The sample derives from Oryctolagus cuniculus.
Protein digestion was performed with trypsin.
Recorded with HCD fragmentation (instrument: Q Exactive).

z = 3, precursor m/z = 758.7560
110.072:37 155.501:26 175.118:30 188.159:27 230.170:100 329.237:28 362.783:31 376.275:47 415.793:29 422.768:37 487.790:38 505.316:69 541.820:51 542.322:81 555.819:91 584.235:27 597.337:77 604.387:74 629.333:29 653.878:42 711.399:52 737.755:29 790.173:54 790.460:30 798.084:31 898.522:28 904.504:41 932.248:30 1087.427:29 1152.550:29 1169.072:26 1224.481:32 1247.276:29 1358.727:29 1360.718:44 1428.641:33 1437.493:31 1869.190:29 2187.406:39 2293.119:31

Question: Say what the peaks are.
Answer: 376.275 (y1), 505.316 (y2), 604.387 (y3), 790.460 (y4), 904.504 (y5), 422.768 (b3(2+)), 555.819 (b5(2+)), 629.333 (b6(2+)), 110.072 (immonium H), 230.170 (cleaved tag)

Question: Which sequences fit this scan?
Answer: (tmt)-K(tmt)EQEHM(ox)INWVEK(tmt)
Reliability: 99%
Not ruled out: nothing close

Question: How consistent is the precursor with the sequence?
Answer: Theory gives m/z 758.7555; the error is then +0.7 ppm.

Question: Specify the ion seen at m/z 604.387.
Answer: m/z 604.387 is due to y3, that is, the last 3 residues (VEK), charge 1+.

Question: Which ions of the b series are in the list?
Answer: b3, b5 and b6.

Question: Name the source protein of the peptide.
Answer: ATP synthase subunit b (ATP5PB, G1STU7), residues 210 to 221 (shared; other genes: 2).